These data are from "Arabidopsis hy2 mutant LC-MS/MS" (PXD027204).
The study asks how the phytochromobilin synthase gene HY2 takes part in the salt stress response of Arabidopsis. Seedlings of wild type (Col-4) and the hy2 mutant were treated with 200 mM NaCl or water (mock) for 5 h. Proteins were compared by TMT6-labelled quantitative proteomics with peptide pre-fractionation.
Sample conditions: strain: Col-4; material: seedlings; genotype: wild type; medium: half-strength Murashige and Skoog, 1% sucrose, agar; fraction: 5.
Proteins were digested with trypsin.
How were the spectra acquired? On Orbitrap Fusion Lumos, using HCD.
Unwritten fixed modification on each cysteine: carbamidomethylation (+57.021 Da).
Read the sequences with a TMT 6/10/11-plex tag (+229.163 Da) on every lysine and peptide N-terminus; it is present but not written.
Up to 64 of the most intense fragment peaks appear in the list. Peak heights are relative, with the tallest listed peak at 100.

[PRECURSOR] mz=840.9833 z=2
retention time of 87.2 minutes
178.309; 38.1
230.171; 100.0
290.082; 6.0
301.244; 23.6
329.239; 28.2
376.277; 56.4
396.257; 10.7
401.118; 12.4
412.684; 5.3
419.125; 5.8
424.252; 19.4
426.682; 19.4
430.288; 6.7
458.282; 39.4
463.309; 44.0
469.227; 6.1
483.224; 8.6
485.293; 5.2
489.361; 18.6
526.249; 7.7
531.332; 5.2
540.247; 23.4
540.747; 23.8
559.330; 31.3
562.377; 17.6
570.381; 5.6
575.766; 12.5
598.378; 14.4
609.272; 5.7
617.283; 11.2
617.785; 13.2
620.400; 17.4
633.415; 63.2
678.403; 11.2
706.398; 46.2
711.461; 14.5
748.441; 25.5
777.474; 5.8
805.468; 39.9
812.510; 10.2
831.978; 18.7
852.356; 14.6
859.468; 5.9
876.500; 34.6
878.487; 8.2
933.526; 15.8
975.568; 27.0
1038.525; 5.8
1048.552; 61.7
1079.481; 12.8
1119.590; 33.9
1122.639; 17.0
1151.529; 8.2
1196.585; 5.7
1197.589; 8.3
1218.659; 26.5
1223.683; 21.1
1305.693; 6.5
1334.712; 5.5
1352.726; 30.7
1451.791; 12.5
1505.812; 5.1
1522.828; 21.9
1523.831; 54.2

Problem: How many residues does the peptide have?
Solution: Number of residues: 11.

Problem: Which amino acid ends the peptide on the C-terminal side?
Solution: Lysine, K.

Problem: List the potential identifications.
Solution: VETFVQDAVSK (0.99)

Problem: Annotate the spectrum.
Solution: 376.277 -> y1, 463.309 -> y2, 562.377 -> y3, 633.415 -> y4, 748.441 -> y5, 876.500 -> y6, 975.568 -> y7, 1122.639 -> y8, 1223.683 -> y9, 1352.726 -> y10, 329.239 -> b1, 458.282 -> b2, 559.330 -> b3, 706.398 -> b4, 805.468 -> b5, 933.526 -> b6, 1048.552 -> b7, 1119.590 -> b8, 1218.659 -> b9, 1305.693 -> b10, 859.468 -> y6-NH3, 1334.712 -> y10-H2O, 301.244 -> a1, 430.288 -> a2, 531.332 -> a3, 678.403 -> a4, 777.474 -> a5, 831.978 -> prec-H2O++, 230.171 -> cleaved tag

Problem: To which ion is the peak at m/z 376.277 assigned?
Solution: m/z 376.277 is assigned as y1, that is, the last residue (K), charge 1+.

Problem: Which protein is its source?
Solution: Succinate-semialdehyde dehydrogenase, mitochondrial (ALDH5F1, Q9SAK4), residues 382 to 392; number of other genes with the same peptide: 2.

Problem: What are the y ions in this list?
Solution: y1, y2, y3, y4, y5, y6, y7, y8, y9 and y10.